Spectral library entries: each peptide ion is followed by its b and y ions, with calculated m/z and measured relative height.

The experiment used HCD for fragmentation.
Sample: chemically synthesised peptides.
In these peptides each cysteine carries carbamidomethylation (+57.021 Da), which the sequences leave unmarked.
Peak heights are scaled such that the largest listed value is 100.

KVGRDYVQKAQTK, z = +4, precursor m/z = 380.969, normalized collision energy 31
147.113	29	y1
224.132	2	y4^2
228.171	4	b2
235.141	7	y6^3
248.160	49	y2
268.164	4	y7^3
278.664	7	b5^2
288.179	11	y5^2
360.195	20	b6^2
376.219	20	y3
409.730	27	b7^2
431.902	44	y11^3
447.256	100	y4
458.921	7	b12^3
464.925	96	y12^3
473.759	18	b8^2
483.274	9	y8^2
556.320	4	b5
575.351	49	y5
647.349	9	y11^2
703.410	20	y6
946.510	7	b8

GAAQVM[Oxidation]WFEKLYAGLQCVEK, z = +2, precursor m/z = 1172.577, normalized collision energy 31
129.066	5	b2
200.103	67	b3
276.155	43	y2
328.162	62	b4
375.224	38	y3
427.230	57	b5
535.254	86	y4
574.265	29	b6
663.313	48	y5
760.345	19	b7
776.397	14	y6
833.419	95	y7
904.456	100	y8
905.453	52	b16^2
907.413	14	b8
1067.519	76	y9
1108.548	10	y18^2
1164.551	62	b10
1180.603	52	y10
1277.635	29	b11
1308.698	43	y11
1437.741	38	y12
1440.698	19	b12
1584.809	14	y13

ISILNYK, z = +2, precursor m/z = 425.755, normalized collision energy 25
147.113	2	y1
201.123	32	b2
310.176	7	y2
314.207	3	b3
325.697	4	y5^2
424.219	13	y3
537.303	29	y4
650.387	56	y5
737.419	100	y6

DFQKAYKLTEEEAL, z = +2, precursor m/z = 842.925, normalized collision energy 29
132.102	35	y1
203.139	53	y2
263.103	66	b2
332.182	14	y3
391.161	65	b3
461.224	8	y4
519.256	21	b4
590.293	85	b5
612.817	12	b10^2
647.848	9	y11^2
677.338	34	b11^2
691.314	11	y6
711.877	10	y12^2
741.859	100	b12^2
753.357	78	b6
777.378	99	b13^2
785.412	14	y13^2
804.399	9	y7
881.452	19	b7
932.494	25	y8
994.536	36	b8
1095.557	51	y9
1166.594	41	y10
1224.626	14	b10
1294.689	21	y11
1353.668	9	b11

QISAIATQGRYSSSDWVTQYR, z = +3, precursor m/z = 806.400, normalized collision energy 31
175.119	9	y1
242.150	11	b2
329.182	4	b3
338.182	2	y2
400.219	4	b4
466.241	1	y3
513.303	1	b5
567.289	13	y4
666.357	7	y5
802.876	14	y13^2
852.436	25	y6
866.906	6	y14^2
917.429	35	y15^2
952.948	79	y16^2
967.463	2	y7
1009.490	28	y17^2
1045.009	17	y18^2
1088.525	100	y19^2
1141.527	6	y9
1145.067	6	y20^2
1391.623	2	y11

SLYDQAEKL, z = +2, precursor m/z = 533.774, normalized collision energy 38
132.102	17	y1
201.123	71	b2
260.197	100	y2
364.187	3	b3
389.239	28	y3
460.277	35	y4
588.335	26	y5
703.362	51	y6
866.425	60	y7

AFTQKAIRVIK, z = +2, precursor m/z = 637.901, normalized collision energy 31
147.113	19	y1
219.113	50	b2
260.197	13	y2
320.160	25	b3
458.772	18	b8^2
478.324	13	y8^2
508.306	29	b9^2
515.366	26	y4
528.848	100	y9^2
564.848	52	b10^2
602.382	24	y10^2
628.450	35	y5
699.488	98	y6
827.583	73	y7
955.641	42	y8
1056.689	26	y9
1128.689	20	b10

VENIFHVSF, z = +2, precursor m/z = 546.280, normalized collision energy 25
166.086	26	y1
229.118	73	b2
253.118	18	y2
343.161	25	b3
352.187	2	y3
370.690	4	b6^2
420.224	5	b7^2
432.224	3	y7^2
456.245	5	b4
463.740	6	b8^2
489.246	18	y4
636.314	39	y5
740.373	15	b6
749.398	16	y6
839.441	14	b7
863.441	100	y7
926.473	15	b8
992.484	35	y8

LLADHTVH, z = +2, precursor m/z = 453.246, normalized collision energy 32
156.077	72	y1
227.175	42	b2
247.130	13	y4^2
255.145	23	y2
298.213	3	b3
304.643	12	y5^2
340.162	43	y6^2
356.193	25	y3
396.704	58	y7^2
493.252	38	y4
550.298	3	b5
608.279	28	y5
651.346	6	b6
679.316	100	y6
750.414	2	b7
792.400	30	y7